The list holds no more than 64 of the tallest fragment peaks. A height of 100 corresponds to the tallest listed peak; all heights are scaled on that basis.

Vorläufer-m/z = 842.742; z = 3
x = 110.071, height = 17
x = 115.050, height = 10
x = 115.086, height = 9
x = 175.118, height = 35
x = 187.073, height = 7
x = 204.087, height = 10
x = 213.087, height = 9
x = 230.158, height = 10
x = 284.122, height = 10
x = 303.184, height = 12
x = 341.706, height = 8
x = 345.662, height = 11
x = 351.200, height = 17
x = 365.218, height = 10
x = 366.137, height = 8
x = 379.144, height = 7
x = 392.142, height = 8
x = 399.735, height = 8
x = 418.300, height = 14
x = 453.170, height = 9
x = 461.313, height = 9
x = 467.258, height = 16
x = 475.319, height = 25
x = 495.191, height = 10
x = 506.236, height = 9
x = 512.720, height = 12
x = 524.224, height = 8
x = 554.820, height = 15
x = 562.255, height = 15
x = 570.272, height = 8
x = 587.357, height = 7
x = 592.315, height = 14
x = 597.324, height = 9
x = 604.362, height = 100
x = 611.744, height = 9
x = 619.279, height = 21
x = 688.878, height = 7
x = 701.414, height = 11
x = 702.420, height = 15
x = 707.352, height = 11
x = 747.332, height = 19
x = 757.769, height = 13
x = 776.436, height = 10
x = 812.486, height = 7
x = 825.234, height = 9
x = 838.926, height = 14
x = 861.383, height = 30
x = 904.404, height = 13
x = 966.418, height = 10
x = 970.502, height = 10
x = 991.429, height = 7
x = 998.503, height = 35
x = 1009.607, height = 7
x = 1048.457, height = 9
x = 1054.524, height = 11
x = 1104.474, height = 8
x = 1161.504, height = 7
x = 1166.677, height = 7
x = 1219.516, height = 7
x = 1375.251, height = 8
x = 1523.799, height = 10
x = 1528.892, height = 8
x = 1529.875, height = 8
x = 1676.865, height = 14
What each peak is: y1 +R at 175.118; y6 at 562.255; y7 +G at 619.279; y8 2+ +A at 345.662; y9 +G at 747.332; y11 +GG at 861.383; y13 2+ +GE at 524.224; y14 +G at 1104.474; y15 +G at 1161.504; b1 +(+304.21)-L at 418.300; b2 +G at 475.319; b3 +E at 604.362; b4 +P at 701.414; y23-H2O 2+ at 904.404; int GEP at 284.122; int PPLG at 365.218
Proposed peptides:
1. (+304.21)-LGEPPPLGEGGGGGGEGGGAGGGSGER 0.99
Mods: a TMTpro tag on the N-terminus | Elemental formula: C97[13C]7H165N31[15N]2O40 | Explained intensity: 40% | Backbone bonds with an ion: 13 of 26 | Source protein: Microtubule cross-linking factor 3 (MTCL3, Q5TF21) | Taxon: Homo sapiens

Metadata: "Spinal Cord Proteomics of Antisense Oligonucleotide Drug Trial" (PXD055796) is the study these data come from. The analysed material came from Homo sapiens. Proteolytic enzyme: trypsin. Instrument: Orbitrap Astral (fragmentation by HCD).